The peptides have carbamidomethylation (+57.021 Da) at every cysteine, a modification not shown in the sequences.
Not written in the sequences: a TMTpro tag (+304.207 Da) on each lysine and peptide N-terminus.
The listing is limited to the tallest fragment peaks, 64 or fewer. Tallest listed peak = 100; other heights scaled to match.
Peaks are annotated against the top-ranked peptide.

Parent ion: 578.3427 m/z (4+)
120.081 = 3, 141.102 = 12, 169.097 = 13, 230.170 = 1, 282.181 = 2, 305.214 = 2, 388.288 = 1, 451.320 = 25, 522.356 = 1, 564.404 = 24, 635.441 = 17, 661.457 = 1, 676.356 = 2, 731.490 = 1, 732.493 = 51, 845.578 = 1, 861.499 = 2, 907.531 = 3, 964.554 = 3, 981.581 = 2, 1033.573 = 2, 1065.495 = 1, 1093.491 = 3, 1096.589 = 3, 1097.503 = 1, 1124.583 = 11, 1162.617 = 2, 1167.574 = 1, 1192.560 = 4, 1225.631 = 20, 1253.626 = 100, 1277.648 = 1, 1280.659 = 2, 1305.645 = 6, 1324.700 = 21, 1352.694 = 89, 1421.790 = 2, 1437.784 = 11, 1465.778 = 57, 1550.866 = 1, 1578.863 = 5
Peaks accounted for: 451.320 is y1+; 564.404 is y2+; 635.441 is y3+; 732.493 is y4+; 845.578 is y5+; 907.531 is b5+; 964.554 is b6+; 1124.583 is b7+; 1253.626 is b8+; 1352.694 is b9+; 1465.778 is b10+; 1578.863 is b11+; 1096.589 is a7+; 1225.631 is a8+; 1324.700 is a9+; 1437.784 is a10+; 1550.866 is a11+; 141.102 is internal PA-CO; 169.097 is internal PA; 282.181 is internal IPA; 120.081 is imm. F; 305.214 is whole tag
Possible identities:
1. RFGLEGCEVLIPALK	99%
Mods: only the fixed ones
Elemental formula: C93[13C]14H178N22[15N]4O27S
Monoisotopic mass: 2309.3427 Da
Matched intensity: 93%
Backbone bonds with an ion: 10 of 14
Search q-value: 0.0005
Protein match: 2-oxoglutarate dehydrogenase complex component E1 (Ogdh, Q5XI78)
Stretches of unproven order: R1-E5

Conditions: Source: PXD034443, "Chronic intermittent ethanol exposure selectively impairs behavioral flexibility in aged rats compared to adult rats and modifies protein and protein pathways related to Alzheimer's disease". In terms of species, the sample is from Rattus norvegicus. Digestion protease: trypsin. Run on Q Exactive HF.